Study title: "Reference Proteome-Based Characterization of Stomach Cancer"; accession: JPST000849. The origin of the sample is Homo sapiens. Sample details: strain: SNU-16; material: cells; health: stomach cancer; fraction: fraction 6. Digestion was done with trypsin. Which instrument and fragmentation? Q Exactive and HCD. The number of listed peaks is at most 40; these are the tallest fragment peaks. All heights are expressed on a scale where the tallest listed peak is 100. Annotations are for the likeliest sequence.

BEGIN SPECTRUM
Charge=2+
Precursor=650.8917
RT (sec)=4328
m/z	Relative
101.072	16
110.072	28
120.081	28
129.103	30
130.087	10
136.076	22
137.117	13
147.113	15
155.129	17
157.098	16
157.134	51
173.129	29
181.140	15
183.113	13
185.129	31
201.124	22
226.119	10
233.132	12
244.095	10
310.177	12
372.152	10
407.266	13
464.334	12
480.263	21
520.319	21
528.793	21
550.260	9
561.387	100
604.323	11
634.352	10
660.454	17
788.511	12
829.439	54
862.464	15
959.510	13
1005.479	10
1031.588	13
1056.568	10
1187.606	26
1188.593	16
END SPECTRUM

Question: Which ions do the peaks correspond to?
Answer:
ion	m/z
y1	155.129
y4	464.334
y5	561.387
y6	660.454
y7	788.511
b2	157.098
y1-H2O	137.117
a2	129.103
DQQ internal	372.152
VPPL internal	407.266
immonium Q	101.072

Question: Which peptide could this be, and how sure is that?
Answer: GVLDQQVPPLVK(+8.01) (almost certain, 99%)

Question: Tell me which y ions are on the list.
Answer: y1, y4, y5, y6 and y7.

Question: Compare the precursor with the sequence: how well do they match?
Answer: theoretical_mz=650.8894; error=+3.6 ppm.

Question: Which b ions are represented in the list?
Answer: b2.